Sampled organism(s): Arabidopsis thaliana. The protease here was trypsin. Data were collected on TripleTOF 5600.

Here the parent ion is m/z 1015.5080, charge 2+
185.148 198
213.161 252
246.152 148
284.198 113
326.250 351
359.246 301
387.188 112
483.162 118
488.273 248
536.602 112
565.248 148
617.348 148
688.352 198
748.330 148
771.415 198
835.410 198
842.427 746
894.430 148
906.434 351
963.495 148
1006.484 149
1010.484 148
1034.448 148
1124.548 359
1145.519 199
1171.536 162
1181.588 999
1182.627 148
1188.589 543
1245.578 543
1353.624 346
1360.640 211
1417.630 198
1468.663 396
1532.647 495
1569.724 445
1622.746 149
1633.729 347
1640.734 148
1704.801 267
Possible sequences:
* IVIATDGDGPGQAM[Oxidation]AEEIAR: 0.99
PTMs: oxidation on M14
Molecular formula: C84H140N24O32S
Error: +11.2 ppm
Backbone bonds with an ion: 14 of 19
Residues whose order the peaks leave open: I1-V2, P10-Q12, A15-E16, A19-R20
Annotation: 213.161 b2, 246.152 y2, 284.198 int. VIA, 326.250 b3, 359.246 y3, 488.273 y4, 688.352 y6, 835.410 y7, 842.427 b9, 906.434 y8, 1006.484 p-H2O^2, 1124.548 b12, 1171.536 y11-NH3, 1181.588 y12-CH4SO, 1188.589 y11, 1245.578 y12, 1360.640 y13, 1417.630 y14, 1468.663 y15-CH4SO, 1532.647 y15, 1569.724 y16-CH4SO, 1633.729 y16